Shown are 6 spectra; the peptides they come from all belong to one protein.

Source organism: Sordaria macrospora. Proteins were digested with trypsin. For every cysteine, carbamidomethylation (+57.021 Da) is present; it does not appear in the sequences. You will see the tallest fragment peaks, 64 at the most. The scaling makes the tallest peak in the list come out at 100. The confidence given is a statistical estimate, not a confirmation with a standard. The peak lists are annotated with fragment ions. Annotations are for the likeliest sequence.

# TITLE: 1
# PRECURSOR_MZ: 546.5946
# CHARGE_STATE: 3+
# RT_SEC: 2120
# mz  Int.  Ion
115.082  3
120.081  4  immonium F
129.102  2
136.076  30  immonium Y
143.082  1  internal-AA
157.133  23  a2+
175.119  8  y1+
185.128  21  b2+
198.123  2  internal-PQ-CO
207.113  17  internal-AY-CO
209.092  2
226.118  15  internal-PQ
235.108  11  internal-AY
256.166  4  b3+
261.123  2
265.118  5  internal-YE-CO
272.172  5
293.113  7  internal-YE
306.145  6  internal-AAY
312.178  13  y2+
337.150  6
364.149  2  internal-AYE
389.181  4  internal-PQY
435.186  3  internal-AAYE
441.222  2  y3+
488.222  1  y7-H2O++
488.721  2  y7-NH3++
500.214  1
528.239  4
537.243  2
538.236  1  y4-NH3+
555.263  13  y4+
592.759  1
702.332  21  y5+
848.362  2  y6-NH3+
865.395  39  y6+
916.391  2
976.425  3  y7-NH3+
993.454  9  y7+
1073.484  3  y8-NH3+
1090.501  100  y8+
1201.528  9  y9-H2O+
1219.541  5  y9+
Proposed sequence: IAAYEPQYFNEHR
Probability correct: 99%

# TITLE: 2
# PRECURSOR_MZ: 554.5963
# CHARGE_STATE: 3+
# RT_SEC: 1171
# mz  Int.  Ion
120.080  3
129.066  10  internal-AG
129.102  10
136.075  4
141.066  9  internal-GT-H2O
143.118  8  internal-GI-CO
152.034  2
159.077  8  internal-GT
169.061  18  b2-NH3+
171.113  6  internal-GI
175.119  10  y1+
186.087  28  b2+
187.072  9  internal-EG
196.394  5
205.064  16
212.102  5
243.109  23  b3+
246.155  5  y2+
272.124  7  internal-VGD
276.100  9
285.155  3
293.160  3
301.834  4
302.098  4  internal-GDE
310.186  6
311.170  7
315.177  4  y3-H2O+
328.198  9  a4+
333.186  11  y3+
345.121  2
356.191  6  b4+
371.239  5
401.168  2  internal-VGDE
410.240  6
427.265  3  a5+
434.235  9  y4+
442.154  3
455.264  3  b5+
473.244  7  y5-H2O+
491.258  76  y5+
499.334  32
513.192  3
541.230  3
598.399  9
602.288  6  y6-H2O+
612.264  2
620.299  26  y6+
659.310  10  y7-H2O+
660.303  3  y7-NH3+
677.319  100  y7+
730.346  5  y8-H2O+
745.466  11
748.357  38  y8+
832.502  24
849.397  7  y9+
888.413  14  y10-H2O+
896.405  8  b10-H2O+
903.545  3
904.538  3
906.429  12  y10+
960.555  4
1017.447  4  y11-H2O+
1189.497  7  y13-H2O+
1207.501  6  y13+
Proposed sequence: GQGIVGDEGTAGEGTSAR
Probability correct: 99%
Looks chimeric with: M[Oxidation]GASFVPVRK/2 at m/z 554.30, with b2+ 205.064, b3+ 276.100, y4+ 499.334, y5+ 598.399, y6+ 745.466, y7+ 832.502, y9+ 960.555

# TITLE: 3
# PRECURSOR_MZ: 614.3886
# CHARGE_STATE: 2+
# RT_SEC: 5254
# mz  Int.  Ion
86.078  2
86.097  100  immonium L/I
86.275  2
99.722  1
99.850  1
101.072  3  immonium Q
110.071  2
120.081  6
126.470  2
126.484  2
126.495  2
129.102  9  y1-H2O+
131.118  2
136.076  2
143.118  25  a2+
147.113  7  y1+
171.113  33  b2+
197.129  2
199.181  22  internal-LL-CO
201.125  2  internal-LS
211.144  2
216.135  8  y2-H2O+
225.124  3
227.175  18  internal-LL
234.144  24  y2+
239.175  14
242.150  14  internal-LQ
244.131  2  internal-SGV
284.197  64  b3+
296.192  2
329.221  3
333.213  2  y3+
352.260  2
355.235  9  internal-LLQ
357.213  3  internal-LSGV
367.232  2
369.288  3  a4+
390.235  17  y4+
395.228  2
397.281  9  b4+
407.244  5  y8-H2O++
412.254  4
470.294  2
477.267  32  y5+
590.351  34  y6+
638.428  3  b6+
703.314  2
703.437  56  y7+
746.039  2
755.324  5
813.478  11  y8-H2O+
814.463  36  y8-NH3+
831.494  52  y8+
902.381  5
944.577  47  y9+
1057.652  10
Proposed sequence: GLLLQLLSGVSK
Probability correct: 99%

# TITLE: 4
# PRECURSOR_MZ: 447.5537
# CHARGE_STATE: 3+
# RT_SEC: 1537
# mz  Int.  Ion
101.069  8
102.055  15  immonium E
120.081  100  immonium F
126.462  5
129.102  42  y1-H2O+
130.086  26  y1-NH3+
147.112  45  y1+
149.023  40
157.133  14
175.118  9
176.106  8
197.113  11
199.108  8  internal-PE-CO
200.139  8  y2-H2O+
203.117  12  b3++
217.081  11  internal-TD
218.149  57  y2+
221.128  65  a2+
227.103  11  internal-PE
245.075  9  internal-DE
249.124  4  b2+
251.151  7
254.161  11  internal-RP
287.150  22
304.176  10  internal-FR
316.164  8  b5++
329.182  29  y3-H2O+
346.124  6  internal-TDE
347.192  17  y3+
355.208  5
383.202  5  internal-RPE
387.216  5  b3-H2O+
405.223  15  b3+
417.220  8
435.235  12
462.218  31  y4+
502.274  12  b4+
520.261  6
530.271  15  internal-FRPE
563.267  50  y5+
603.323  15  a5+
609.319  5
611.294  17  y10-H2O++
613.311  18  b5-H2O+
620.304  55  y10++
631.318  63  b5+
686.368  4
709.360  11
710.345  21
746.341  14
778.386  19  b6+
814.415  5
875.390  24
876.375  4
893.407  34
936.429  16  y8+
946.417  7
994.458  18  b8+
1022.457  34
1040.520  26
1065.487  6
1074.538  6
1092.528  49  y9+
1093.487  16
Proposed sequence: TFRPEFTDEAK
Probability correct: 99%

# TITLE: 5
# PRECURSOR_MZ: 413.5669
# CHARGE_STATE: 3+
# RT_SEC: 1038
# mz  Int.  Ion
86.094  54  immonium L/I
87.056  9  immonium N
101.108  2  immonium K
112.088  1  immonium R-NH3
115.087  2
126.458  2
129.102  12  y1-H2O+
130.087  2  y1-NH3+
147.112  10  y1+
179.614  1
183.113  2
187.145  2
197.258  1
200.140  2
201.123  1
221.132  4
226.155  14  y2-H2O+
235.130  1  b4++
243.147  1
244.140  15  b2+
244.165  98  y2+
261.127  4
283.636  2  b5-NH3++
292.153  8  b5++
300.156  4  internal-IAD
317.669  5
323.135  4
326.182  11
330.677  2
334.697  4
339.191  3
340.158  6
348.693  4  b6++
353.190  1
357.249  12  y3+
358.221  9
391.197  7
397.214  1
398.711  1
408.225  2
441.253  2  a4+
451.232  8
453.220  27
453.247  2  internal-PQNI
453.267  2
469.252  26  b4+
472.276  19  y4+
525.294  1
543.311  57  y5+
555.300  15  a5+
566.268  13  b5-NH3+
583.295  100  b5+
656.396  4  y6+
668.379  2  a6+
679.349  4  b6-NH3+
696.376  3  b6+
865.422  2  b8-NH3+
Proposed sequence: SRPQNIADIPK
Probability correct: 99%

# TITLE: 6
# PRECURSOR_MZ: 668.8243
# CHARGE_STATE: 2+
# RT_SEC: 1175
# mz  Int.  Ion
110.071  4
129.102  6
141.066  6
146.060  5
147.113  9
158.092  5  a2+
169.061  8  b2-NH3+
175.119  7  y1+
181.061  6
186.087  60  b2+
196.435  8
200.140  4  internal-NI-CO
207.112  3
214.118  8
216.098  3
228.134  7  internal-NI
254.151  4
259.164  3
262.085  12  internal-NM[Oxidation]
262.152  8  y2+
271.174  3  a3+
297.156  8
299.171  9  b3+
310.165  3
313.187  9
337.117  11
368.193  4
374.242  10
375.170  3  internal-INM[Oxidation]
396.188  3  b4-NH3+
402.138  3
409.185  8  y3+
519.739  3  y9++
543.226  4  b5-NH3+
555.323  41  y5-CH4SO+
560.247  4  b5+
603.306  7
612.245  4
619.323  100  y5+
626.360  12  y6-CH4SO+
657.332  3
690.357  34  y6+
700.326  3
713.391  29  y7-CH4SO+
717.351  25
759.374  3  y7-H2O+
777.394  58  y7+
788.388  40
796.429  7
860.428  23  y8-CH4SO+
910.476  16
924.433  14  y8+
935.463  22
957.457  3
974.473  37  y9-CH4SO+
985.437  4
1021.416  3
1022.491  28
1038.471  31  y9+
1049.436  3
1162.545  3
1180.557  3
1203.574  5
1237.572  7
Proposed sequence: ANINM[Oxidation]SAPIM[Oxidation]SR
Probability correct: 99%

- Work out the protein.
  DNA replication licensing factor MCM6 (SMACR_07160, A0A8S8ZTQ8).

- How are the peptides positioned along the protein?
  SRPQNIADIPK (65-75), IAAYEPQYFNEHR (169-181), GLLLQLLSGVSK (494-505), ANINMSAPIMSR (645-656), TFRPEFTDEAK (708-718), GQGIVGDEGTAGEGTSAR (936-953).

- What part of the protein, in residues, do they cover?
  Of the 971 residues in the protein, the peptides cover 77, or 8%.